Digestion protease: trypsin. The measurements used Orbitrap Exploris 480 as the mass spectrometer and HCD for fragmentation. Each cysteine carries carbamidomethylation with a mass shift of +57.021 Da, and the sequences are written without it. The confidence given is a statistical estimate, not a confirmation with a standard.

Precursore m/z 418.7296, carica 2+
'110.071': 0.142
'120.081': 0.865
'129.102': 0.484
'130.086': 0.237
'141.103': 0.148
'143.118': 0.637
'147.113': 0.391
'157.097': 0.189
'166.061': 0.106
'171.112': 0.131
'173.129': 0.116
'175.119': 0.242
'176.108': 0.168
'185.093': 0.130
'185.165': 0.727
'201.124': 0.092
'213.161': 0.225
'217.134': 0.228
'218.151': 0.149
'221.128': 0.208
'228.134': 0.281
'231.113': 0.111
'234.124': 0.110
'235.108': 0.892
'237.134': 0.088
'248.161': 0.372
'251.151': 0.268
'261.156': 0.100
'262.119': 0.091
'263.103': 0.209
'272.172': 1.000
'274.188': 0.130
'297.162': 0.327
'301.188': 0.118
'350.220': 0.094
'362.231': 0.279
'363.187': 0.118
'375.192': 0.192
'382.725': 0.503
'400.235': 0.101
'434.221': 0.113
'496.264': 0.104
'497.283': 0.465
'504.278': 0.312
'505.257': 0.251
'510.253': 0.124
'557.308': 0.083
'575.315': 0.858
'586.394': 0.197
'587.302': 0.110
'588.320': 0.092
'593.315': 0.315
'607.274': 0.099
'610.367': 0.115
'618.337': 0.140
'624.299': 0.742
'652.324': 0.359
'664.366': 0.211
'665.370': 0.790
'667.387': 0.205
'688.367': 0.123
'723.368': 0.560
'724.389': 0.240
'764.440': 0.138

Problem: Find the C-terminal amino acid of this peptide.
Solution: K = lysine.

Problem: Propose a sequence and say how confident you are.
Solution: IVNFDTK (near certain)

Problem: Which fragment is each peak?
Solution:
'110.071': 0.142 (?)
'120.081': 0.865 (imm(F))
'129.102': 0.484 (y1-18)
'130.086': 0.237 (y1-17)
'141.103': 0.148 (?)
'143.118': 0.637 (?)
'147.113': 0.391 (y1)
'157.097': 0.189 (?)
'166.061': 0.106 (?)
'171.112': 0.131 (?)
'173.129': 0.116 (?)
'175.119': 0.242 (?)
'176.108': 0.168 (?)
'185.093': 0.130 (?)
'185.165': 0.727 (a2)
'201.124': 0.092 (?)
'213.161': 0.225 (b2)
'217.134': 0.228 (?)
'218.151': 0.149 (?)
'221.128': 0.208 (?)
'228.134': 0.281 (?)
'231.113': 0.111 (?)
'234.124': 0.110 (?)
'235.108': 0.892 (?)
'237.134': 0.088 (?)
'248.161': 0.372 (y2)
'251.151': 0.268 (?)
'261.156': 0.100 (?)
'262.119': 0.091 (?)
'263.103': 0.209 (?)
'272.172': 1.000 (?)
'274.188': 0.130 (?)
'297.162': 0.327 (?)
'301.188': 0.118 (?)
'350.220': 0.094 (?)
'362.231': 0.279 (?)
'363.187': 0.118 (y3)
'375.192': 0.192 (?)
'382.725': 0.503 (?)
'400.235': 0.101 (?)
'434.221': 0.113 (?)
'496.264': 0.104 (?)
'497.283': 0.465 (?)
'504.278': 0.312 (?)
'505.257': 0.251 (?)
'510.253': 0.124 (y4)
'557.308': 0.083 (?)
'575.315': 0.858 (?)
'586.394': 0.197 (?)
'587.302': 0.110 (?)
'588.320': 0.092 (?)
'593.315': 0.315 (?)
'607.274': 0.099 (y5-17)
'610.367': 0.115 (?)
'618.337': 0.140 (?)
'624.299': 0.742 (y5)
'652.324': 0.359 (?)
'664.366': 0.211 (?)
'665.370': 0.790 (?)
'667.387': 0.205 (?)
'688.367': 0.123 (?)
'723.368': 0.560 (y6)
'724.389': 0.240 (?)
'764.440': 0.138 (?)

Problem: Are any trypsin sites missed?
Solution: None present.

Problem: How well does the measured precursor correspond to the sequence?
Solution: Expected m/z 418.7293; deviation +0.8 ppm.

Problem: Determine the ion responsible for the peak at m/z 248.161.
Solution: The signal at m/z 248.161 corresponds to y2, namely the last 2 residues (TK), charge 1+.